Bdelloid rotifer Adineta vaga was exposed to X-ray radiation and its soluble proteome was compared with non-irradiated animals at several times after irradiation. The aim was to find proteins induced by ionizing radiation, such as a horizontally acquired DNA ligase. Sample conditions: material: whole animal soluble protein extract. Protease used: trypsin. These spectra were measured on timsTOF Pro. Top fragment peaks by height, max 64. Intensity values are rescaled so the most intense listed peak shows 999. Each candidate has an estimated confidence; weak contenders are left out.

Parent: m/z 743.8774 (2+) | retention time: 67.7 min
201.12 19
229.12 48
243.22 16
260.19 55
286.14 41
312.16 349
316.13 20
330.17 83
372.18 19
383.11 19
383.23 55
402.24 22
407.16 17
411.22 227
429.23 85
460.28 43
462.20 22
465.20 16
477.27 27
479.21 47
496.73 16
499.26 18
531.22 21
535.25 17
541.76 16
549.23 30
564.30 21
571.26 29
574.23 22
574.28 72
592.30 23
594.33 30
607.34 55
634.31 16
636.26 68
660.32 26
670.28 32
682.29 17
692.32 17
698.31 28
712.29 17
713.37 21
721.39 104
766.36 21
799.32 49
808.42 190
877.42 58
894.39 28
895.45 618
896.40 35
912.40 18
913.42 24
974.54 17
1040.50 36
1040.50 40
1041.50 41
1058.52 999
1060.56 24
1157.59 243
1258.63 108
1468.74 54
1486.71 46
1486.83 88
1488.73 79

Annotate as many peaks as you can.
y2+ = 260.19, y4+ = 460.28, y5+ = 607.34, y6+ = 721.39, y7+ = 808.42, y8+ = 895.45, y9+ = 1058.52, y10+ = 1157.59, y11+ = 1258.63, b2+ = 229.12, b3+ = 330.17, b4+ = 429.23, b5+ = 592.30, b7+ = 766.36, y9-H2O+ = 1040.50, y9-NH3+ = 1041.50, b3-H2O+ = 312.16, b4-H2O+ = 411.22, b5-H2O+ = 574.28, a5+ = 564.30, int LTVY = 477.27

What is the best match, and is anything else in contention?
DLTVYSSNFAELK, 99%

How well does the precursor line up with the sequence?
From the calculated m/z, 743.8748, an error of +3.4 ppm follows.

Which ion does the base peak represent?
m/z: 1058.52 | Ion: y9+ | Description: the last 9 residues (YSSNFAELK), charge 1+

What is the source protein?
Vacuolar protein sorting-associated protein 13 (EDS130_LOCUS27669, A0A814ZKD8, Adineta ricciae), residues 1677 to 1689; the same sequence is also encoded elsewhere (other genes: 3).

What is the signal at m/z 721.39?
The ion y6+ accounts for m/z 721.39: the last 6 residues (NFAELK), charge 1+.